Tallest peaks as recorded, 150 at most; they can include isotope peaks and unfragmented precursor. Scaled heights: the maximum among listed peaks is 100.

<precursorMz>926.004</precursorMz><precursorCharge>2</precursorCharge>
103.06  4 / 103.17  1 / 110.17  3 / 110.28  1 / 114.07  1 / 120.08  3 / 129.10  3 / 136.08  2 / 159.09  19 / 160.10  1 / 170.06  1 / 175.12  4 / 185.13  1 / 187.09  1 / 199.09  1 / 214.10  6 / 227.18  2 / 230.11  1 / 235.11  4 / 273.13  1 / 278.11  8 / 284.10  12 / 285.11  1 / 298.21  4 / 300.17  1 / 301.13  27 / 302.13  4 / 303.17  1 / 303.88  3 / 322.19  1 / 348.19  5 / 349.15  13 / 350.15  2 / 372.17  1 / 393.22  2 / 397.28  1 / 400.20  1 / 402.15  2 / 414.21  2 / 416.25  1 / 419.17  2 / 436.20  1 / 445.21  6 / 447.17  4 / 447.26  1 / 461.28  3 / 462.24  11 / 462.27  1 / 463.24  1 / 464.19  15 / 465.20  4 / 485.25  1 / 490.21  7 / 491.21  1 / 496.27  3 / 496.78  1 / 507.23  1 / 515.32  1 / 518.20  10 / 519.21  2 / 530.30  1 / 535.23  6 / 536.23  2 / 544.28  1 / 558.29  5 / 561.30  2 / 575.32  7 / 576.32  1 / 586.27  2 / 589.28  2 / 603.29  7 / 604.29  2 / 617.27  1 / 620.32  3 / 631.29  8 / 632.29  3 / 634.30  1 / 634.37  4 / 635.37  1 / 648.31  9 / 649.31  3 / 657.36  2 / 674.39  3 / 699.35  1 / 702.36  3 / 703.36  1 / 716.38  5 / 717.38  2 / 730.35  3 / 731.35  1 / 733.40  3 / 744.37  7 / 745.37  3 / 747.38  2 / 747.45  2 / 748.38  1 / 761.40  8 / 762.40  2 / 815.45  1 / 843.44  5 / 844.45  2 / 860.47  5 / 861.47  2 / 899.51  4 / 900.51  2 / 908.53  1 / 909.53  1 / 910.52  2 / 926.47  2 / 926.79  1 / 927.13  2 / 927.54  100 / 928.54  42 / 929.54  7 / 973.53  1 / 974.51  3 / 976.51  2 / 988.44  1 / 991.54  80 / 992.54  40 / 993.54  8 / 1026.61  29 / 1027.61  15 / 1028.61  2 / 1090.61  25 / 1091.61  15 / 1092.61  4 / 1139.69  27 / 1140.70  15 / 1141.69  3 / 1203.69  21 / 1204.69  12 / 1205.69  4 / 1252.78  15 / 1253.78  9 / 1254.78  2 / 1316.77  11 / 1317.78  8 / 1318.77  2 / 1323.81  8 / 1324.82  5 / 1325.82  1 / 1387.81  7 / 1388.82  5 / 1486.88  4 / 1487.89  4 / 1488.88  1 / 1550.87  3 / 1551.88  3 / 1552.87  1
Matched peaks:
175.12  y1
322.19  y2
393.22  y3
634.37  y6
747.45  y7
991.54  y9
496.27  y9(2+)
1090.61  y10
1203.69  y11
1316.77  y12
1387.81  y13
1550.87  y14
301.13  b2
464.19  b3
535.23  b4
648.31  b5
761.40  b6
860.47  b7
927.54  y9-64
974.51  y9-17
1026.61  y10-64
1139.69  y11-64
1252.78  y12-64
1323.81  y13-64
1486.88  y14-64
284.10  b2-17
447.17  b3-17
518.20  b4-17
631.29  b5-17
744.37  b6-17
843.44  b7-17
273.13  a2
436.20  a3
507.23  a4
620.32  a5
733.40  a6
185.13  int AL
227.18  int LL
235.11  int YA
278.11  int NY
298.21  int ALL
348.19  int YAL
349.15  int NYA
397.28  int ALLV
461.28  int YALL
462.24  int NYAL
120.08  imm. F
136.08  imm. Y
159.09  imm. W
160.10  imm. W isotope
285.11  b2-17 isotope
302.13  b2 isotope
350.15  int NYA isotope
463.24  int NYAL isotope
465.20  b3 isotope
496.78  y9(2+) isotope
519.21  b4-17 isotope
536.23  b4 isotope
632.29  b5-17 isotope
635.37  y6 isotope
649.31  b5 isotope
745.37  b6-17 isotope
762.40  b6 isotope
844.45  b7-17 isotope
861.47  b7 isotope
928.54  y9-64 isotope
929.54  y9-64 2nd isotope
992.54  y9 isotope
993.54  y9 2nd isotope
1027.61  y10-64 isotope
1028.61  y10-64 2nd isotope
1091.61  y10 isotope
1092.61  y10 2nd isotope
1140.70  y11-64 isotope
1204.69  y11 isotope
1205.69  y11 2nd isotope
1253.78  y12-64 isotope
1254.78  y12-64 2nd isotope
1317.78  y12 isotope
1318.77  y12 2nd isotope
1324.82  y13-64 isotope
1325.82  y13-64 2nd isotope
1388.82  y13 isotope
1487.89  y14-64 isotope
1488.88  y14-64 2nd isotope
1551.88  y14 isotope
1552.87  y14 2nd isotope
Match: WNYALLVPM(+15.99)LGLAAFR
Conf.: very strong
Runners-up: n/a
Elemental formula: C89H135N21O20S | Theoretical neutral mass: 1849.9913 Da | Measured neutral mass: 1849.993 Da | Order not shown by the fragments: W1-N2, P8-M9, G11-A13

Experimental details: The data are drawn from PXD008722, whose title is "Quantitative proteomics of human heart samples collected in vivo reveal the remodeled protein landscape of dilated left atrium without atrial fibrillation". The sample was obtained from Homo sapiens. The sample: material: right atrium biopsy; clinical group: mitral valve regurgitation; fraction: 8. Digestion: trypsin. Data were collected with HCD fragmentation on Q Exactive.